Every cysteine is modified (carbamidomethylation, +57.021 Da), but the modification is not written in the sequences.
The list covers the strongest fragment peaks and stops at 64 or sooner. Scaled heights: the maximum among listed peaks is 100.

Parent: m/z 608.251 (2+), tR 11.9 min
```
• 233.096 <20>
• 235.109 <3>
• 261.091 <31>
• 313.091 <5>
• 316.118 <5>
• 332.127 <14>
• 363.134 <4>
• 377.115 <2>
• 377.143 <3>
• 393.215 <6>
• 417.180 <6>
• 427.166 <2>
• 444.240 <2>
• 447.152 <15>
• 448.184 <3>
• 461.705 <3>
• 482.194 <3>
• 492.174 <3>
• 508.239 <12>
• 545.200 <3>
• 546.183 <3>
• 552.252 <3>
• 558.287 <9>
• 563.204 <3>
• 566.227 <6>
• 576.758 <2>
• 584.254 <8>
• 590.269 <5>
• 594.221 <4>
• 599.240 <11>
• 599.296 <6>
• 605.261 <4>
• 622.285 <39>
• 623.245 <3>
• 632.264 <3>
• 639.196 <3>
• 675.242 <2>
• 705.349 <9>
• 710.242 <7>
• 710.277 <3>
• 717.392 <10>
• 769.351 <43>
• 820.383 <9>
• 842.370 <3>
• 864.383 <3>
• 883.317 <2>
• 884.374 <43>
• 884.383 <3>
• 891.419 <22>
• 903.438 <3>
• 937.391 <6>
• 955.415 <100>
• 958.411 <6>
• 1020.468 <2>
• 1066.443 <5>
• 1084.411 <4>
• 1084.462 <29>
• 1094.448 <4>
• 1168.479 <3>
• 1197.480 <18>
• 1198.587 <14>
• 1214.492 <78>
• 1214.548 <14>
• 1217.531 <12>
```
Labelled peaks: 393.215 = y3 +M[+15.9949]VK | 508.239 = y4 +D | 622.285 = y5 +N | 769.351 = y6 +F | 884.383 = y7 +D | 955.415 = y8 +A | 1084.462 = y9 +E | 261.091 = b2 +ME | 332.127 = b3 +A | 447.152 = b4 +D | 594.221 = b5 +F | 558.287 = y5-CH4SO | 605.261 = y5-NH3 | 820.383 = y7-CH4SO | 891.419 = y8-CH4SO | 1066.443 = y9-H2O | 233.096 = a2 | 566.227 = a5 | 377.115 = internal NDM[+15.9949] | 377.143 = internal DFN | 448.184 = internal ADFN | 492.174 = internal DFND
Leading candidate: MEADFNDM[+15.9949]VK
Estimated probability: 99%
Modified residues: oxidation on M8
Formula: C50H78N12O19S2
Matched intensity: 53%
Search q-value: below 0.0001
Protein: Outer membrane chaperone Skp (OmpH) (Amuc_0405, B2UND1)
Neutral mass: 1214.487 Da
Stretches of unproven order: M8-K10

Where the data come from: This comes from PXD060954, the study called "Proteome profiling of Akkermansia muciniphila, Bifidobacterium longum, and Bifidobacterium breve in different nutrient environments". The analysed material came from Akkermansia muciniphila ATCC BAA-835. Recorded for this sample: strain: ATCC BAA-835; treatment: monoculture; medium: BHI base medium; material: cell pellet; time: 24 h. enzyme=trypsin. Spectrometer: timsTOF Pro.